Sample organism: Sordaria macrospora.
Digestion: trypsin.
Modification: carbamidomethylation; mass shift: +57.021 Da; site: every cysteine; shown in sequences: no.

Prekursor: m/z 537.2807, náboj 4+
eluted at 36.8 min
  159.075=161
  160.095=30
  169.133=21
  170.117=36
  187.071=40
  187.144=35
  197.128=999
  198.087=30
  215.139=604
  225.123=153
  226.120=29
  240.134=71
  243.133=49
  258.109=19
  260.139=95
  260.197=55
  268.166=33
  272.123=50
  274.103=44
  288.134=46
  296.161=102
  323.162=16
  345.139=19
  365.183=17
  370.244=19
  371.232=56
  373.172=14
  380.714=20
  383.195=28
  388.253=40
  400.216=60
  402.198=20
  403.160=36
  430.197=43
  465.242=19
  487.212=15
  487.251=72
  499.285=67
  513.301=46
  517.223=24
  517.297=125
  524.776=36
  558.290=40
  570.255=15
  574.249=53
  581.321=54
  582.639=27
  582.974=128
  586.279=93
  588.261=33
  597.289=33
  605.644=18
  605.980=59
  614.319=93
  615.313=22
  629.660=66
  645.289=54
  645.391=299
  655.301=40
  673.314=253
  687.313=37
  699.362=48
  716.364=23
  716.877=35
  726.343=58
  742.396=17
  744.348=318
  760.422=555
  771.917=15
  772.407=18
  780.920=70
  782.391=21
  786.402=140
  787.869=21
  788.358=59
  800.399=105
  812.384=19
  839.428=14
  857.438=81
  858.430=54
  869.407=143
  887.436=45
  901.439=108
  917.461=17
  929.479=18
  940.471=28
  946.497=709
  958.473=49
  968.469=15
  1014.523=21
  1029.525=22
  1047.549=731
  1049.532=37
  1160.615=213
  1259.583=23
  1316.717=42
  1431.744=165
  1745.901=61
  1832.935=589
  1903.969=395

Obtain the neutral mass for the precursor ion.
With 1.00728 as the proton mass, (m/z − 1.00728) × 4 = 2145.094 Da.

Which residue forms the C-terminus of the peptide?
Lysine, written K.

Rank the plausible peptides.
EIASGEKDGVITWDKEQIK (confident)

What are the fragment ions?
260.197 y_2, 388.253 y_3, 517.297 y_4, 645.391 y_5, 760.422 y_6, 380.714 y_6 2+, 946.497 y_7, 1047.549 y_8, 1316.717 y_11, 1431.744 y_12, 1745.901 y_15, 582.639 y_15 3+, 1832.935 y_16, 1903.969 y_17, 243.133 b_2, 370.244 y_3-H2O, 371.232 y_3-NH3, 499.285 y_4-H2O, 929.479 y_7-NH3, 465.242 y_7-NH3 2+, 1029.525 y_8-H2O, 771.917 y_13-NH3 2+, 225.123 b_2-H2O, 296.161 b_3-H2O, 383.195 b_4-H2O, 812.384 b_8-H2O, 968.469 b_10-H2O, 215.139 a_2, 159.075 int. AS, 187.071 int. GE, 258.109 int. EQ, 260.139 int. TW-CO, 272.123 int. DGV, 274.103 int. SGE, 288.134 int. TW, 345.139 int. ASGE, 373.172 int. EKD, 400.216 int. KDGV, 402.198 int. SGEK, 403.160 int. TWD

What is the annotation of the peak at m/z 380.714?
For m/z 380.714, the assignment is y_6 2+: the last 6 residues (DKEQIK), charge 2+.

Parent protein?
HMA domain-containing protein (SMACR_08246, A0A8S8ZQ87), residues 73 to 91.

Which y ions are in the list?
y2, y3, y4, y5, y6, y7, y8, y11, y12, y15, y16 and y17.

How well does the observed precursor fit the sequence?
m/z (calc) = 537.2811; error = -0.8 ppm.